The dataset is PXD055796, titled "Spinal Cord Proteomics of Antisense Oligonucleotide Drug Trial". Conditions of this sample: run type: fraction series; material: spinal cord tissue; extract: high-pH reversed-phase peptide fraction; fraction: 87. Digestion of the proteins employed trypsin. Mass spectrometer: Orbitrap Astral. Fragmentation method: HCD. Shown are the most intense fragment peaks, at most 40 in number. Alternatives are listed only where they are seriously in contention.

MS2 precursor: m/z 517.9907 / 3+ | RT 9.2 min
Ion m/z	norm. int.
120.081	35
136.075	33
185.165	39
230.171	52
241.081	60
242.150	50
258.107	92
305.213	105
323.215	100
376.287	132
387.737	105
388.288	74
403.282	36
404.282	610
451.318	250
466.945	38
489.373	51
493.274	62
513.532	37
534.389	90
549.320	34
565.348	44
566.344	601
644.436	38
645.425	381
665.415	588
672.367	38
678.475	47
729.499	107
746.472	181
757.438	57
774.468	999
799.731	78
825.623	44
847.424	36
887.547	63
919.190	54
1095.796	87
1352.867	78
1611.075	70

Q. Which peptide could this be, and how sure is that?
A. [TMTpro]-VIQEIVDK[TMTpro] - 0.99

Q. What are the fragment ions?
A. y1 451.32, y2 566.34, y3 665.42, b1 404.28, b3 645.43, b4 774.47, b5 887.55, y2-NH3 549.32, b4-NH3 757.44, a1 376.29, a2 489.37, a4 746.47, internal-IQ 242.15, internal-QE 258.11, whole tag 305.21